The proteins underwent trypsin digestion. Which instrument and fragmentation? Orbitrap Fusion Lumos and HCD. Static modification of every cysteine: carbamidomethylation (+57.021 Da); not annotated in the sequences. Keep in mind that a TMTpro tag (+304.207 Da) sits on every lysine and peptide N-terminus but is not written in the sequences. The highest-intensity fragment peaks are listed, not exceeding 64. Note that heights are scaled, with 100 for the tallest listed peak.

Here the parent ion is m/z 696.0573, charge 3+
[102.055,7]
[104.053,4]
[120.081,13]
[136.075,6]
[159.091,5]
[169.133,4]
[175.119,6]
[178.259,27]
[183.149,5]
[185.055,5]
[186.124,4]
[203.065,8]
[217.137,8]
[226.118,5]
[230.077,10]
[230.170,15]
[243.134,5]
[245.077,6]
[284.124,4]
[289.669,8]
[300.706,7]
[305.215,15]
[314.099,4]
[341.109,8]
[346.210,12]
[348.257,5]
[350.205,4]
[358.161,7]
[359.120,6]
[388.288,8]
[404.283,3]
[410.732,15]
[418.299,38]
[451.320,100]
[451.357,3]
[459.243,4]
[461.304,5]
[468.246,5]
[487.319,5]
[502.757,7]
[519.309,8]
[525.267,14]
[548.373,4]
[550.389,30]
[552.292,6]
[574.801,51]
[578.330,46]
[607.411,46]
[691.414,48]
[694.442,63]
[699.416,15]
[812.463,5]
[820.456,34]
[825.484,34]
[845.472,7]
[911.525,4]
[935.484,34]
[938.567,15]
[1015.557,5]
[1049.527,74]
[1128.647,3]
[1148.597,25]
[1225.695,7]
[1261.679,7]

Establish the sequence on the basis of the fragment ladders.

The precursor is at m/z 696.0573, its charge is 3+, and its neutral mass is 2085.150 Da.

The y ions, taken from the C-terminus, build up from water plus a proton (19.018):
y1 451.320: +432.302 = K(+304.21)
y2 550.389: +99.069 = V
y3 607.411: +57.022 = G
y4 694.442: +87.031 = S
y5 825.484: +131.042 = M
y6 938.567: +113.083 = L/I
Beyond the last y ion, up to the whole peptide (MH+): 1147.59 = residues not identified by this step

The b ladder begins at 1.007 (a proton) and is read from the N-terminus:
b1 418.299: +417.292 = L/I with the terminal +304.21
b2 578.330: +160.031 = C(+57.02)
b3 691.414: +113.084 = L/I
b4 820.456: +129.042 = E
b5 935.484: +115.028 = D
b6 1049.527: +114.043 = N
b7 1148.597: +99.070 = V
b8 1261.679: +113.082 = L/I

Match: ICLEDNVLMSGVK, calculated mass 2085.146 Da. Note that the steps do not separate L from I.

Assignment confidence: 99%
Matched peaks:
- y1 +K, 451.32
- y2 +V, 550.39
- y3 +G, 607.41
- y4 +S, 694.44
- y5 +M, 825.48
- y6 +L, 938.57
- b1 +I, 418.30
- b2 +C, 578.33
- b3 +L, 691.41
- b4 +E, 820.46
- b5 +D, 935.48
- b6 +N, 1049.53
- b7 +V, 1148.60
- b8 +L, 1261.68
- int DN, 230.08
- int LE, 243.13
- int ED, 245.08
- int EDN-H2O, 341.11
- int LED, 358.16
- int EDN, 359.12
- Imm-E, 102.06
- Imm-M, 104.05
- intact tag, 305.22